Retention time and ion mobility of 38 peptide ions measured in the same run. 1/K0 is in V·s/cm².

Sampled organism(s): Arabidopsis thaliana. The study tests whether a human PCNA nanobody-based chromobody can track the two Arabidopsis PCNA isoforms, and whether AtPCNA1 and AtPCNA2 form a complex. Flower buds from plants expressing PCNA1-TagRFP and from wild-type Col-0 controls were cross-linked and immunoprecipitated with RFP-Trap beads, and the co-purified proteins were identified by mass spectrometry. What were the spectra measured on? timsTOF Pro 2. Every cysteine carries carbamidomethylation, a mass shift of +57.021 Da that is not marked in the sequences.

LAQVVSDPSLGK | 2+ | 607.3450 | 28.4 min | 0.906
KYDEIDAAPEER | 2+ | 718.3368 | 15.8 min | 0.955
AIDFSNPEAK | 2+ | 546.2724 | 25.2 min | 0.841
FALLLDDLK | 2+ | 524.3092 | 69.7 min | 0.859
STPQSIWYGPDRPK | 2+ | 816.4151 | 29.9 min | 1.047
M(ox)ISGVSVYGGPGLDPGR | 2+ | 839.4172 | 42.7 min | 1.041
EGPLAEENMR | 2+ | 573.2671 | 19.2 min | 0.851
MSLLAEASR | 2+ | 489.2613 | 33.8 min | 0.818
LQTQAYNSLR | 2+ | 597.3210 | 19.7 min | 0.887
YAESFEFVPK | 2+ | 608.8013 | 46.4 min | 0.888
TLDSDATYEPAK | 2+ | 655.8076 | 16.6 min | 0.940
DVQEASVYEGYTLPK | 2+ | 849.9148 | 42.4 min | 1.034
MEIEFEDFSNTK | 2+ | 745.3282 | 52.6 min | 0.969
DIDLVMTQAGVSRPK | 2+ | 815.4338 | 42.5 min | 1.097
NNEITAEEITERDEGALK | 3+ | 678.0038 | 33.2 min | 0.901
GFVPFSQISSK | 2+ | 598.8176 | 50.1 min | 0.896
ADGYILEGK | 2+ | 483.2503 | 24.0 min | 0.804
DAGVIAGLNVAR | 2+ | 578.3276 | 43.3 min | 0.893
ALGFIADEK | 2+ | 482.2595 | 35.7 min | 0.824
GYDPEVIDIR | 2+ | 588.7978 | 41.4 min | 0.913
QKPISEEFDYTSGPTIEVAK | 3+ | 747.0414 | 46.0 min | 0.865
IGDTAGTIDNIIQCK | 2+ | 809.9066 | 46.8 min | 1.056
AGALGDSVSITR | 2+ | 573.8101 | 27.1 min | 0.868
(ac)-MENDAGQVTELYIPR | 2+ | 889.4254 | 64.2 min | 1.106
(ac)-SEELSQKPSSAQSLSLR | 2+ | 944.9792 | 34.2 min | 1.135
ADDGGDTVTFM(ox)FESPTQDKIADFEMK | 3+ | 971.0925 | 64.5 min | 0.999
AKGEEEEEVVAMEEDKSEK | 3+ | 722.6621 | 18.5 min | 0.965
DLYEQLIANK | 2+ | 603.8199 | 50.6 min | 0.904
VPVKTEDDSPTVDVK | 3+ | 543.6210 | 18.1 min | 0.794
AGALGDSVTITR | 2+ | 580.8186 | 27.5 min | 0.867
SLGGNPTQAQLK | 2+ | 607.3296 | 18.3 min | 0.901
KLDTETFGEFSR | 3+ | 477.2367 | 34.5 min | 0.777
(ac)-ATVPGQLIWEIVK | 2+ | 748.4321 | 80.4 min | 1.040
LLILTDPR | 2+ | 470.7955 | 43.7 min | 0.827
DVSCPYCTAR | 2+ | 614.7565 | 14.9 min | 0.867
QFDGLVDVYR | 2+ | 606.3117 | 48.5 min | 0.895
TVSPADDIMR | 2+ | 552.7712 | 27.7 min | 0.824
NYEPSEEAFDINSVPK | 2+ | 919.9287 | 46.3 min | 1.067